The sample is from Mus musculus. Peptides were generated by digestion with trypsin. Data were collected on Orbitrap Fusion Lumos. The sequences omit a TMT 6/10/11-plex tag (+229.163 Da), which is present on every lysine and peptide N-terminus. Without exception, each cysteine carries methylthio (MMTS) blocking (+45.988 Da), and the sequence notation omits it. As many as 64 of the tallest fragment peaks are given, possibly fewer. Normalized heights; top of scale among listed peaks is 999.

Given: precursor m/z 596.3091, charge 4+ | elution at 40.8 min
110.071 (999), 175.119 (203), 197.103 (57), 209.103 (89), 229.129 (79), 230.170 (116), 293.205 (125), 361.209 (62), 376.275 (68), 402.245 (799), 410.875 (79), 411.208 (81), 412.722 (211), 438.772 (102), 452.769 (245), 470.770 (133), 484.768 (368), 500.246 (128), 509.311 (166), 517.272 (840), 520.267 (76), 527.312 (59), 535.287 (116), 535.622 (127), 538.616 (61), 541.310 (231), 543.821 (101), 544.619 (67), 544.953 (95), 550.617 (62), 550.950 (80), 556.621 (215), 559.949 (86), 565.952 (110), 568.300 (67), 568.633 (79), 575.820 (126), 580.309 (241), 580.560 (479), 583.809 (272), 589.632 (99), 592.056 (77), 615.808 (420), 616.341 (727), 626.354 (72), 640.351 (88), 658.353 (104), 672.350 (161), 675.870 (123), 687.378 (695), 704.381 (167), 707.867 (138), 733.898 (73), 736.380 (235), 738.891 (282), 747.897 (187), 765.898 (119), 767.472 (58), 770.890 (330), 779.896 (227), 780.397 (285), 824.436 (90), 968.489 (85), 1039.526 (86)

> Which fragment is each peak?
mz,ion
175.119,y1
402.245,y4
517.272,y5
616.341,y6
687.378,y7
824.436,y8
412.722,y8^2+
968.489,y10
1039.526,y11
520.267,y11^2+
484.768,b6^2+
541.310,b7^2+
361.209,b7^3+
615.808,b8^2+
410.875,b8^3+
672.350,b9^2+
707.867,b10^2+
736.380,b11^2+
779.896,b12^2+
565.952,b13^3+
589.632,b14^3+
229.129,y2-NH3
500.246,y5-NH3
568.300,y12-NH3^2+
767.472,b5-CH4SO
770.890,b12-H2O^2+
580.309,p-CH4SO^4+
592.056,p-NH3^4+
209.103,internal AH
110.071,Imm-H
230.170,cleaved tag
411.208,b8^3+ isotope
580.560,p-CH4SO^4+ isotope
780.397,b12^2+ isotope

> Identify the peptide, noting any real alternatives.
RINM[Oxidation]AHLCIAGSHAVN[Deamidated]GVAR
P(correct): 95%